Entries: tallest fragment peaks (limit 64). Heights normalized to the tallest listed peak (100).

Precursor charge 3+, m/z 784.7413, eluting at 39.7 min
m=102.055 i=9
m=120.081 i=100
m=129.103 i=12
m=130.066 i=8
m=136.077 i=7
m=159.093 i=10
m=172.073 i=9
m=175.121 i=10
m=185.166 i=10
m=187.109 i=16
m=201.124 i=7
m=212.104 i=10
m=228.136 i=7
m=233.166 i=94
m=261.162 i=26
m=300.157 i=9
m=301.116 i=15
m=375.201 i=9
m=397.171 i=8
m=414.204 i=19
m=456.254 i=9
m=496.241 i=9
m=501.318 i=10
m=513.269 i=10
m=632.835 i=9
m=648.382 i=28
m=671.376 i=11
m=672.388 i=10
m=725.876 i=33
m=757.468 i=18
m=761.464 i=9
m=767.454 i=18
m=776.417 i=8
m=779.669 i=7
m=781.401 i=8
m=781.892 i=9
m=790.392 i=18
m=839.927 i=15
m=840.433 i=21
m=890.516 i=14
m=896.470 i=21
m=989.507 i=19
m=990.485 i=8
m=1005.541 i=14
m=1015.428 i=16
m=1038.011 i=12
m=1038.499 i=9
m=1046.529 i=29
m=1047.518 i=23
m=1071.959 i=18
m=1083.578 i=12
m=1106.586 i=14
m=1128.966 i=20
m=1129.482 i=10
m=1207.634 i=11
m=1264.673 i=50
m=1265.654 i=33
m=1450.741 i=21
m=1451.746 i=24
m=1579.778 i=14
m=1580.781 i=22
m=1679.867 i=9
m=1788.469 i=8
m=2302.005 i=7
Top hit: FLNGELVEWGTTDEIFTRPK [99%]
Mods: none; Formula: C108H162N26O33; Explained intensity: 66%; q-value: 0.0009; Peptide ends: one end was not made by the enzyme; Stretches of unproven order: F1-L2, G4-E5, T17-K20
Annotated peaks:
  102.055 immonium E
  120.081 immonium F
  129.103 y1-H2O
  159.093 immonium W
  172.073 internal NG
  228.136 internal LN
  233.166 a2
  261.162 b2
  300.157 internal GEL
  301.116 internal NGE
  375.201 b3
  501.318 y4
  632.835 y11²⁺
  648.382 y5
  725.876 y12²⁺
  761.464 y6
  781.401 y13-H2O²⁺
  781.892 y13-NH3²⁺
  790.392 y13²⁺
  839.927 y14²⁺
  840.433 y14²⁺ 13C
  890.516 y7
  896.470 y15²⁺
  989.507 y17²⁺
  1005.541 y8
  1038.011 y18-NH3²⁺
  1046.529 y18²⁺
  1106.586 y9
  1207.634 y10
  1264.673 y11
  1450.741 y12
  1451.746 y12 13C
  1579.778 y13
  1580.781 y13 13C

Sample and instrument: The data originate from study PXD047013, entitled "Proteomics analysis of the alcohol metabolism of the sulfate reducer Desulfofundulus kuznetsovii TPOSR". The biological material was derived from Desulfofundulus sp. TPOSR. Experimental condition: strain: TPOSR (DSM 110707); genome: GCF_011393055.1; material: cells; treatment: methanol (20 mM) as electron donor; time: mid-exponential phase. The digesting enzyme was trypsin. Instrument: Orbitrap Exploris 480, HCD.